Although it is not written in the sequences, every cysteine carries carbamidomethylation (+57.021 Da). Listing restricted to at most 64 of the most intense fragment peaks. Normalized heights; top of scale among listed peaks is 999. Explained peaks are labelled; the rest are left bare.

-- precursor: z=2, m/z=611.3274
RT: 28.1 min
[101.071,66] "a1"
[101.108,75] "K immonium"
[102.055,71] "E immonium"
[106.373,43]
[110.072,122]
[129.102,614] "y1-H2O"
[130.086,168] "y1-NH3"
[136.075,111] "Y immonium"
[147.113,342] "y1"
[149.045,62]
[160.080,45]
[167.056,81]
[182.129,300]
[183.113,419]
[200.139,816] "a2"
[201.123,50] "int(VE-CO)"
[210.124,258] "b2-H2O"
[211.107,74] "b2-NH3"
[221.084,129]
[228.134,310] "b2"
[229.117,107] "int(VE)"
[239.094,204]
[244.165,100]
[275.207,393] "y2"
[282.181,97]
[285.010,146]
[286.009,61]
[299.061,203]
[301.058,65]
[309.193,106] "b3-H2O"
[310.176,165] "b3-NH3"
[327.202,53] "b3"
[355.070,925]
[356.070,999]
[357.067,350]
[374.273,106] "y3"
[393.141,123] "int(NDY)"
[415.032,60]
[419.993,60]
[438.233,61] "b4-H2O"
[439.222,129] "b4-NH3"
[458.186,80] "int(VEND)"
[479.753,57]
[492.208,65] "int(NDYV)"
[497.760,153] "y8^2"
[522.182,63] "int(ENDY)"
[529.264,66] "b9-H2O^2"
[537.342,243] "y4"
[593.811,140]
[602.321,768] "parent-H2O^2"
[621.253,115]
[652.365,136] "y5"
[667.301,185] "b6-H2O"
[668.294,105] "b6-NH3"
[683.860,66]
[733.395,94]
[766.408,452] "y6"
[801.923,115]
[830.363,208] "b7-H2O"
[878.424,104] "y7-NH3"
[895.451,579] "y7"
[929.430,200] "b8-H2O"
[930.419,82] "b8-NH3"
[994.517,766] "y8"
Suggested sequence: QVVENDYVKK 99%
Mods: none
Elemental formula: C54H88N14O18
Calculated mass: 1220.6401 Da
Intensity explained: 63%
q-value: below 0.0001
Source protein: Iron-siderophore ABC transporter (Binding lipoprotein) (BATR1942_20615, A0ABM5M4E2)
Location: 268-277
Precursor neutral mass: 1220.640 Da
Residues the ladder does not order: Q1-V2

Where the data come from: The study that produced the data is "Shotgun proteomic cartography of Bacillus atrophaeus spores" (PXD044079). Species of origin: Bacillus atrophaeus ATCC 9372. The sample was digested using trypsin. Recorded on Q Exactive HF.